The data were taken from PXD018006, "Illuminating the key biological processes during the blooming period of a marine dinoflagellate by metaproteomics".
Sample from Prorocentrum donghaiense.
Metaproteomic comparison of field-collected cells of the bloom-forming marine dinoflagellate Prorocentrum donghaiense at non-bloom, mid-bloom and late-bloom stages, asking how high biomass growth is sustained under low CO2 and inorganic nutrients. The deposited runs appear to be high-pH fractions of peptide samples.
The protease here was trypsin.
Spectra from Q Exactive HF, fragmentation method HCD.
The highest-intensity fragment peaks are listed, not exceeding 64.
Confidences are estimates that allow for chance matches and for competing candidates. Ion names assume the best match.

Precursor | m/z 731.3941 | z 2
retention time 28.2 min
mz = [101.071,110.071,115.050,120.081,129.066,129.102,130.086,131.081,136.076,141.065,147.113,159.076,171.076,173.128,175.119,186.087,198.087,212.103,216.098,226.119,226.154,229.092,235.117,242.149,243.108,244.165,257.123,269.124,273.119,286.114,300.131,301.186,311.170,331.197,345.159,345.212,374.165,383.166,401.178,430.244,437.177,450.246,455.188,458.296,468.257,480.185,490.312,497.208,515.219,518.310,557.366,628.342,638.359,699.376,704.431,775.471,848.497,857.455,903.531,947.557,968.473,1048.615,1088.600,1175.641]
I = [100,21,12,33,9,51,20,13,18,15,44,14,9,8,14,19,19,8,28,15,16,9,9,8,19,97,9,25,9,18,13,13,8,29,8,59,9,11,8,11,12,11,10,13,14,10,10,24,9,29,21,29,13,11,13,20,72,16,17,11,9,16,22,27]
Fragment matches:
- y1 +K, 147.113
- y3 +PS, 331.197
- y4 +H, 468.257
- y6 +GI, 638.359
- y8 +PI, 848.497
- y9 +V, 947.557
- y10 +T, 1048.615
- b1 +(+43.01)-A, 115.050
- b2 +N, 229.092
- b3 +G, 286.114
- b5 +QT, 515.219
- y1-18, 129.102
- y1-17, 130.086
- y4-18, 450.246
- b5-18, 497.208
- internal NGQ, 300.131
- internal NGQT, 401.178
- internal PIGIH, 518.310
- Imm-Q, 101.071
- Imm-H, 110.071
Best candidate: (+43.01)-ANGQTVPIGIHPSK (more likely than not, 75%); alternatively (+43.01)-ANGQTVPIGIHSPK (less likely, 15%)
Two adjacent residues could be the other way round.
Measured neutral mass: 1460.774 Da